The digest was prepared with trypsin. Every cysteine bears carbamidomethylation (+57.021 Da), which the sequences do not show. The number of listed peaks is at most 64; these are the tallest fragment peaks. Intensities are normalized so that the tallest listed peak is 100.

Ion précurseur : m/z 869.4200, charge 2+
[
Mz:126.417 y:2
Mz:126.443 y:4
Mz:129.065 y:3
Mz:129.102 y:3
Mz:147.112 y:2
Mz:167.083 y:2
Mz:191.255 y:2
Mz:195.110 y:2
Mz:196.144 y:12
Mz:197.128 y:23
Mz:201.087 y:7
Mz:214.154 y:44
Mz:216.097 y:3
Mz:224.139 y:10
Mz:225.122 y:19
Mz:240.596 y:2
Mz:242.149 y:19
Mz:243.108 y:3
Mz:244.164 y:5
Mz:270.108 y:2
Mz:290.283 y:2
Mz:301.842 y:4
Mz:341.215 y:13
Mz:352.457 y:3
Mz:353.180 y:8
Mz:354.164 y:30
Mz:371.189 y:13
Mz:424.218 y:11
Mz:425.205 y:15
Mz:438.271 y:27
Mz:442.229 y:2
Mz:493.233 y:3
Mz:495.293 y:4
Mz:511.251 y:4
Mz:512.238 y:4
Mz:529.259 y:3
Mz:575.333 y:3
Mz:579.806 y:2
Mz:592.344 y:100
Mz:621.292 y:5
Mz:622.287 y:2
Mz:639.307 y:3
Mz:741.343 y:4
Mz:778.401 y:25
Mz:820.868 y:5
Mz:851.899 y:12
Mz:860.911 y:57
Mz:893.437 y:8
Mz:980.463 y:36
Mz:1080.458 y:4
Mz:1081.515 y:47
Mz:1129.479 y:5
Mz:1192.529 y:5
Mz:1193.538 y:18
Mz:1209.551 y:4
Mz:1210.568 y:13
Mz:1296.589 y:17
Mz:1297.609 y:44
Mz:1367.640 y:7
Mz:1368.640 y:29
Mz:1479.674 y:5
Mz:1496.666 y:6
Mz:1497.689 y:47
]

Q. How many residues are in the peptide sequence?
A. Its length is 17 residues.

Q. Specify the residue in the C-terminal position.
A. Lysine, written K.

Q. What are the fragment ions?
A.
y1: 147.11
y2: 244.16
y3: 341.22
y4: 438.27
y5: 495.29
y6: 592.34
y8: 778.40
y9: 893.44
y10: 980.46
y11: 1081.52
y12: 1209.55
y13: 1296.59
y14: 1367.64
y15: 1496.67
b2: 242.15
b3: 371.19
b4: 442.23
b5: 529.26
y1-18: 129.10
y12-17: 1192.53
y15-17: 1479.67
b2-18: 224.14
b2-17: 225.12
b3-18: 353.18
b3-17: 354.16
b4-18: 424.22
b4-17: 425.21
b5-18: 511.25
b5-17: 512.24
b6-18: 639.31
b7-17: 741.34
b11-17: 1129.48
a2: 214.15
precursor-17^2: 860.91
PP internal: 195.11
EA internal: 201.09
SQ internal: 216.10

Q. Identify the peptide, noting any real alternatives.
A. QIEASQTSDGEPGPPPK, almost certain, 99%

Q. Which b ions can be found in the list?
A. b2, b3, b4 and b5.

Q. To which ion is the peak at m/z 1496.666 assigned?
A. What appears at m/z 1496.666 is y15, namely the last 15 residues (EASQTSDGEPGPPPK), charge 1+.